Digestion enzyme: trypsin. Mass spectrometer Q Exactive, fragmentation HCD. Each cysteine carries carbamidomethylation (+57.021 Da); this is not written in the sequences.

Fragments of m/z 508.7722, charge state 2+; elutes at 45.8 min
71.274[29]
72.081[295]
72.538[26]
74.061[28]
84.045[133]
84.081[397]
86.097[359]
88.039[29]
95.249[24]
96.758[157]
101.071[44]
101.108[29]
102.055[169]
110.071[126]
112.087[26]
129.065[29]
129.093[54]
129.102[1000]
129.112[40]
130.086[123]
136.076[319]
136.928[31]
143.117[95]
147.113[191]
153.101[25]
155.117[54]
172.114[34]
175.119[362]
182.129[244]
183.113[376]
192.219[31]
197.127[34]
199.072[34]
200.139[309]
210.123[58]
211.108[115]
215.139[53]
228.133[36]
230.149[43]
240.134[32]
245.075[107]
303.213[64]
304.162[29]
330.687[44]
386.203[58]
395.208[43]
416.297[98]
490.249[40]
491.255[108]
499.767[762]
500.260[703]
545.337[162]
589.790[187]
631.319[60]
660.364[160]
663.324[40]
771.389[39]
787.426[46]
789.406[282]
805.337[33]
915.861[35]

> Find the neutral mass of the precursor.
Applying (m/z − 1.00728) × 2 yields 1015.530 Da.

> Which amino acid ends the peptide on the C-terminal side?
Arginine, R.

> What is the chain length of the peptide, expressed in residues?
Its length is 8 residues.

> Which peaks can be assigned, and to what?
{"y1": 175.119, "y2": 303.213, "y3": 416.297, "y4": 545.337, "y5": 660.364, "y5(2+)": 330.687, "y6": 789.406, "y6(2+)": 395.208, "b2": 228.133, "y6-H2O": 771.389, "y6-H2O(2+)": 386.203, "b2-H2O": 210.123, "b2-NH3": 211.108, "a2": 200.139, "precursor-H2O(2+)": 499.767, "precursor-NH3(2+)": 500.260, "ED internal": 245.075, "immonium E-H2O": 84.045, "immonium K-NH3": 84.081, "immonium L/I": 86.097, "immonium D": 88.039, "immonium K": 101.108, "immonium E": 102.055, "immonium R-NH3": 112.087, "immonium R": 129.112}

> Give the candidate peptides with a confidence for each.
* NLEDEIKR	99%

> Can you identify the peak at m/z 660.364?
You are looking at y5 at m/z 660.364, which corresponds to the last 5 residues (DEIKR), charge 1+.

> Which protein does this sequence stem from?
RecF/RecN/SMC N-terminal domain-containing protein (TRIADDRAFT_61013, B3S9S7, Trichoplax adhaerens), residues 242 to 249.

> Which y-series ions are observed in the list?
y1, y2, y3, y4, y5 and y6.

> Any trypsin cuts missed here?
1 in total, after K7.